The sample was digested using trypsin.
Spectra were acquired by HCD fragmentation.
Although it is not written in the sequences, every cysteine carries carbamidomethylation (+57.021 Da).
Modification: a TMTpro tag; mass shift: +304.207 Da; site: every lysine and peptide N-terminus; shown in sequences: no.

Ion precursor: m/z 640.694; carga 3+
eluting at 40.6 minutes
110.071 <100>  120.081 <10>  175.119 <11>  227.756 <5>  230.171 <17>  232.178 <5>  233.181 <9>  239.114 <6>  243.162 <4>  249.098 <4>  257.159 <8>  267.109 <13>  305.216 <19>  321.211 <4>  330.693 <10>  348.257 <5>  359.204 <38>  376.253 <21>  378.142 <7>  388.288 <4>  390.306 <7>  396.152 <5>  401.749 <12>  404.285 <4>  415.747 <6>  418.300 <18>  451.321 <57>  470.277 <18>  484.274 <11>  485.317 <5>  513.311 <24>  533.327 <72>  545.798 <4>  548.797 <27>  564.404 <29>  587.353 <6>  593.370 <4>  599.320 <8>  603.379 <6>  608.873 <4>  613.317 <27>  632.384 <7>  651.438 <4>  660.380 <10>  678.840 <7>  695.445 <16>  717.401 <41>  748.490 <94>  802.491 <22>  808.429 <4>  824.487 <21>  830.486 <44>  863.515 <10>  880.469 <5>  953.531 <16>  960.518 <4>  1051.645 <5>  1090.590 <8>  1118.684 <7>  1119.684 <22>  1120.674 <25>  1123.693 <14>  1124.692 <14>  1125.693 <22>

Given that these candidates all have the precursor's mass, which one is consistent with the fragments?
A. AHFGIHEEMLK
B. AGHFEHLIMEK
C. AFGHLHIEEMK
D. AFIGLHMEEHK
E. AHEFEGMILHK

Selected: A, AHFGIHEEMLK.

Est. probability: 0.99
Peaks accounted for:
H immonium 110.071
F immonium 120.081
int(HE-CO) 239.114
int(HE-H2O) 249.098
b(2)(2+) 257.159
int(HE) 267.109
intact tag 305.216
b(3)(2+) 330.693
a(1) 348.257
b(4)(2+) 359.204
b(1) 376.253
int(HEE-H2O) 378.142
int(HEE) 396.152
b(5)(2+) 415.747
y(1) 451.321
b(6)(2+) 484.274
a(2) 485.317
b(2) 513.311
y(6)(2+) 545.798
b(7)(2+) 548.797
y(2) 564.404
b(8)(2+) 613.317
a(3) 632.384
b(3) 660.380
b(9)(2+) 678.840
y(3) 695.445
b(4) 717.401
a(5) 802.491
y(4) 824.487
b(5) 830.486
y(5) 953.531
y(6) 1090.590